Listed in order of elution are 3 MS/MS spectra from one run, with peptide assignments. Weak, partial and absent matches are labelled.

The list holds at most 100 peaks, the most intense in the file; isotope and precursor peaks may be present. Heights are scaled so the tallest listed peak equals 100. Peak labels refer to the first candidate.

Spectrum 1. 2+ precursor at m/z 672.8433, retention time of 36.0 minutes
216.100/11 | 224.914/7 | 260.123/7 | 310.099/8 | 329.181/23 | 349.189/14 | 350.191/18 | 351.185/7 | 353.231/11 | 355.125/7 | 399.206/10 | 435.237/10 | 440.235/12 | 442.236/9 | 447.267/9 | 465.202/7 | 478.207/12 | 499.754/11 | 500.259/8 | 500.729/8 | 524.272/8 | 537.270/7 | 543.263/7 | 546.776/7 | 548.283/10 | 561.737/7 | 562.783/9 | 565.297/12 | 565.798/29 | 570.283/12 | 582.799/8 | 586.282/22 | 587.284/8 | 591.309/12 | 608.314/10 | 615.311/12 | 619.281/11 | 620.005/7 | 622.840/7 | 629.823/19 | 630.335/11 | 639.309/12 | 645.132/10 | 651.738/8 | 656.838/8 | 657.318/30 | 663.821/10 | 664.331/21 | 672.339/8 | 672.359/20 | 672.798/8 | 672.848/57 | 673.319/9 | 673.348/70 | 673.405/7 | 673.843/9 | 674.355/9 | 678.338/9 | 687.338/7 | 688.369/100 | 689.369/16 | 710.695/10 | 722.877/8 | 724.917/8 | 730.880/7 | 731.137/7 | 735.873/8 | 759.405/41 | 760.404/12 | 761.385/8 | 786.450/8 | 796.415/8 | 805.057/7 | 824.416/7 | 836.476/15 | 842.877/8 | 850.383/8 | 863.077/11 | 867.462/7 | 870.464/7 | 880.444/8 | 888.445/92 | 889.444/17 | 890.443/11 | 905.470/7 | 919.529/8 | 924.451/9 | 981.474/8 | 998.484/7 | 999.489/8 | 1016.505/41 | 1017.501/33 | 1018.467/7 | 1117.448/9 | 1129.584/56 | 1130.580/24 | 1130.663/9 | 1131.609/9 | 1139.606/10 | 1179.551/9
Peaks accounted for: b2 (216.100), b3 (329.181), y2 (349.189), y8-H2O(2+) (499.754), y8-H2O(2+) isotope (500.259), y9(2+) (565.297), b5 (586.282), b5 isotope (587.284), y4 (591.309), b6-H2O (639.309), b6 (657.318), parent-NH3(2+) (664.331), y5 (688.369), y5 isotope (689.369), y6 (759.405), y6 isotope (760.404), b8 (867.462), y7 (888.445), y7 isotope (889.444), y7 2nd isotope (890.443), y8-H2O (998.484), y8-NH3 (999.489), y8 (1016.505), y8 isotope (1017.501), y9 (1129.584), y9 isotope (1130.580)
Call: SQLQEAPLEW(ox)K - 75% / something unlisted - 25%

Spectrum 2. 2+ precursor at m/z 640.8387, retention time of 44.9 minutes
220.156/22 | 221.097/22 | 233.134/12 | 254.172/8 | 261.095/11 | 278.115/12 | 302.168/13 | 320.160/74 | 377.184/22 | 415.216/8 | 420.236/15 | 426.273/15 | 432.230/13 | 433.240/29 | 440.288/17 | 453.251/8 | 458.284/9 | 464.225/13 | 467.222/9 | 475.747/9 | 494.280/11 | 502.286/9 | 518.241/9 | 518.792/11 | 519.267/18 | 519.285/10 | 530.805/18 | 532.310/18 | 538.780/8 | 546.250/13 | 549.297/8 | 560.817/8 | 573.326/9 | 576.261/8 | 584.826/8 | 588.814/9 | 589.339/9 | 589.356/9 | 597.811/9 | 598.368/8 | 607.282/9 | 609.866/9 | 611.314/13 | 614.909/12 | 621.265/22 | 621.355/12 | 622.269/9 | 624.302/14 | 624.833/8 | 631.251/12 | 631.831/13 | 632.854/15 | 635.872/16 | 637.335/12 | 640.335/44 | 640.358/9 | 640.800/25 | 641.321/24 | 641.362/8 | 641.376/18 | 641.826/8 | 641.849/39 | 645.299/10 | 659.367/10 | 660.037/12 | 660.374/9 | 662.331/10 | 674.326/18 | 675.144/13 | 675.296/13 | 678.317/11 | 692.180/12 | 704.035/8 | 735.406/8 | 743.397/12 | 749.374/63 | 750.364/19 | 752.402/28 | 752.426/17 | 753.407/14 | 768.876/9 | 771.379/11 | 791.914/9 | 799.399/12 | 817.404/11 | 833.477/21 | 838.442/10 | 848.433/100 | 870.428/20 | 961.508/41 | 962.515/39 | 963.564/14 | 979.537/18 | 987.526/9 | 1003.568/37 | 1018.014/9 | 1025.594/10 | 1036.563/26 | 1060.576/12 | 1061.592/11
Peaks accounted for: y2 (278.115), b3 (320.160), y3 (377.184), b4 (433.240), b9(2+) (502.286), y9(2+) (530.805), b5 (532.310), y5 (621.265), y5 isotope (622.269), parent-H2O(2+) (631.831), y6 (749.374), y7 (848.433), y8 (961.508), y8 isotope (962.515), b9 (1003.568), y9 (1060.576)
Call: GYVIVKPM(ox)VW(ox)G - 70% / something unlisted - 30%

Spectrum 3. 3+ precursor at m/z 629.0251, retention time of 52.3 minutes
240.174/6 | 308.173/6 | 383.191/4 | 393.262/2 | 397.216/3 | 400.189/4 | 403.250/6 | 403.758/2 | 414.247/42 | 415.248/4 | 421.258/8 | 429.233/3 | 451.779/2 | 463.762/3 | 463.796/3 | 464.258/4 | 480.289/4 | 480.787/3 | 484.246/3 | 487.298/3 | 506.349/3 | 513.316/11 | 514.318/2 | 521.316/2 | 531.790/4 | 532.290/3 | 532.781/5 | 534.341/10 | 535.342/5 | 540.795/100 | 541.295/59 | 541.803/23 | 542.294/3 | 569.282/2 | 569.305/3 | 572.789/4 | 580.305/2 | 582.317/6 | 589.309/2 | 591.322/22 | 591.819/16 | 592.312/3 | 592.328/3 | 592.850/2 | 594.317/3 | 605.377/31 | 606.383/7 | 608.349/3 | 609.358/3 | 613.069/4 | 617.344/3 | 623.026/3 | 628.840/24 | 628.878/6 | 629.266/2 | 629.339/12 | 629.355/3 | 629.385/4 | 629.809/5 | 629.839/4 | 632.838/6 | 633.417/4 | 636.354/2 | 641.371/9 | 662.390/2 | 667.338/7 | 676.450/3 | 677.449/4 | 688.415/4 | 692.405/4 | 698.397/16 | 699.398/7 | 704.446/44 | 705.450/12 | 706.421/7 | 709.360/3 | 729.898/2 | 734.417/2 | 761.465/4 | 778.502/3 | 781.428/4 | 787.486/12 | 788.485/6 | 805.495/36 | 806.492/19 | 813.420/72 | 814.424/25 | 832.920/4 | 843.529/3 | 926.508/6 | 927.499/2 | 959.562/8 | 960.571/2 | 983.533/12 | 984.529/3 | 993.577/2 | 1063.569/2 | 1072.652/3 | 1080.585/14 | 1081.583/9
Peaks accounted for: b3 (308.173), internal PGLN(deam) (383.191), a4 (393.262), y4-NH3 (397.216), b8(2+) (403.250), y4 (414.247), y4 isotope (415.248), b4 (421.258), b9(2+) (451.779), y9(2+) (463.762), b10(2+) (480.289), b10(2+) isotope (480.787), a5 (506.349), y5 (513.316), y5 isotope (514.318), b5 (534.341), b5 isotope (535.342), y11(2+) (540.795), y11(2+) isotope (541.295), y12-H2O(2+) (582.317), y12(2+) (591.322), y12(2+) isotope (591.819), b6 (605.377), b6 isotope (606.383), parent-H2O(3+) (623.026), y6 (641.371), a7 (676.450), y7 (698.397), y7 isotope (699.398), b7 (704.446), b7 isotope (705.450), b8-H2O (787.486), b8-H2O isotope (788.485), b8 (805.495), b8 isotope (806.492), y8 (813.420), y8 isotope (814.424), y9 (926.508), b10 (959.562), b10 isotope (960.571), y10 (983.533), y10 isotope (984.529), y11-NH3 (1063.569), b11 (1072.652), y11 (1080.585), y11 isotope (1081.583)
Call: GHLLLAVTPGLN(deam)GQVPAAR - 99%
Chemical formula: C84H141N25O24 | Bond coverage: 13 of 18 | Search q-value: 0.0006 | Protein: TAP binding protein (TAPBP, A0AAA9SIH1) | Stretches of unproven order: G1-L3, P16-R19

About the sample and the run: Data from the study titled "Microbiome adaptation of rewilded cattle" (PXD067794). Organism(s): Bos taurus. Sample details: material: feces; setting: rewilded free-ranging herd, forest and coastal foraging; extract: microbial cell protein, in-gel tryptic digest. Enzymatic digestion was performed using trypsin. Acquisition instrument: timsTOF Pro.